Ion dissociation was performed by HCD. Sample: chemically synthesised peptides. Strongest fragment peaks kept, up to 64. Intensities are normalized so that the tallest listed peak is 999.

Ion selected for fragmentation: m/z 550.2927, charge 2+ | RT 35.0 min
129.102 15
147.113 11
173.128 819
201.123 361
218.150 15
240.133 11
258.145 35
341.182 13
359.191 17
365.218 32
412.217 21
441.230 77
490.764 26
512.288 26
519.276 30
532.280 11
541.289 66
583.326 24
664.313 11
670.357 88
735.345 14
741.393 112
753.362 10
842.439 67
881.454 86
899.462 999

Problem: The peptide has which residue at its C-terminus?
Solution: Lysine [K].

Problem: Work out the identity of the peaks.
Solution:
147.113: y1
218.150: y2
365.218: y3
512.288: y4
583.326: y5
670.357: y6
741.393: y7
842.439: y8
899.462: y9
201.123: b2
258.145: b3
359.191: b4
129.102: y1-H2O
881.454: y9-H2O
441.230: y9-H2O++
490.764: y10-H2O++
240.133: b3-H2O
341.182: b4-H2O
412.217: b5-H2O
173.128: a2
541.289: prec-H2O++

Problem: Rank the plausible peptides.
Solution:
  TVGTASAFFAK (confidence 0.99)

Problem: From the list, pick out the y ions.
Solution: y1, y2, y3, y4, y5, y6, y7, y8 and y9.

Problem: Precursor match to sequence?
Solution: Theoretical m/z 550.2928; mass error -0.1 ppm.

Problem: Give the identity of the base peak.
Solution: The peak at m/z 899.462 is the ion y9, which here means the last 9 residues (GTASAFFAK), charge 1+.

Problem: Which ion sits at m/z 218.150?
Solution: The ion y2 accounts for m/z 218.150: the last 2 residues (AK), charge 1+.